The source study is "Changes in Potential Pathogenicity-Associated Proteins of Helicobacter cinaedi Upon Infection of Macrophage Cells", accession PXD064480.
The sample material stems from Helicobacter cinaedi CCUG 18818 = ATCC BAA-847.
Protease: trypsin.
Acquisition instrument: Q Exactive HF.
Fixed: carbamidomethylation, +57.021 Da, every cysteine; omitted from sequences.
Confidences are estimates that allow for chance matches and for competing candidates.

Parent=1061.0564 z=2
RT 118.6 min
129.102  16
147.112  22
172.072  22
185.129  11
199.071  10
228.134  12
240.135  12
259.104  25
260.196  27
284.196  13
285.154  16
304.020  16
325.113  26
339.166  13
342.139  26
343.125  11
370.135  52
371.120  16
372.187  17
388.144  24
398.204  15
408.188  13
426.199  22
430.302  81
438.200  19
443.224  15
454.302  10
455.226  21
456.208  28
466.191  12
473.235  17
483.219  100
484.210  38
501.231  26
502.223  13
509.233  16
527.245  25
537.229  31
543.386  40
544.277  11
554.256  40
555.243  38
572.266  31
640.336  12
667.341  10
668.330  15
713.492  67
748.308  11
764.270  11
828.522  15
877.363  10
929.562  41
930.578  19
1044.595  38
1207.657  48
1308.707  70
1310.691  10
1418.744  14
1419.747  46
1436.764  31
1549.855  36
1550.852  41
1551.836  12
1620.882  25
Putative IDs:
  ESGNLALQTYDTDGLIGLIK, 0.99
Calculated monoisotopic mass: 2120.1001 Da; Mass error: -0.9 ppm; Share of listed intensity explained: 71%; Bond coverage: 14 of 19; Protein: Radical SAM domain protein (HCBAA847_1044, A0AAI8MIU4); Position in protein: 247-266; Organism: Helicobacter cinaedi; Neutral mass: 2120.098 Da
What each peak is:
- y(1)-H2O, 129.102
- y(1), 147.112
- GN internal, 172.072
- LA internal, 185.129
- b(2)-H2O, 199.071
- NL internal, 228.134
- SGN internal, 259.104
- y(2), 260.196
- GLI internal, 284.196
- GNL internal, 285.154
- b(4)-H2O, 370.135
- b(4)-NH3, 371.120
- SGNL internal, 372.187
- b(4), 388.144
- y(4), 430.302
- a(5), 473.235
- b(5)-H2O, 483.219
- b(5), 501.231
- y(5), 543.386
- b(6)-H2O, 554.256
- b(6)-NH3, 555.243
- b(6), 572.266
- b(7)-H2O, 667.341
- b(7)-NH3, 668.330
- y(7), 713.492
- y(8), 828.522
- y(9), 929.562
- y(10), 1044.595
- y(11), 1207.657
- y(12), 1308.707
- y(13)-H2O, 1418.744
- y(13)-NH3, 1419.747
- y(13), 1436.764
- y(14), 1549.855
- y(14) isotope, 1550.852
- y(15), 1620.882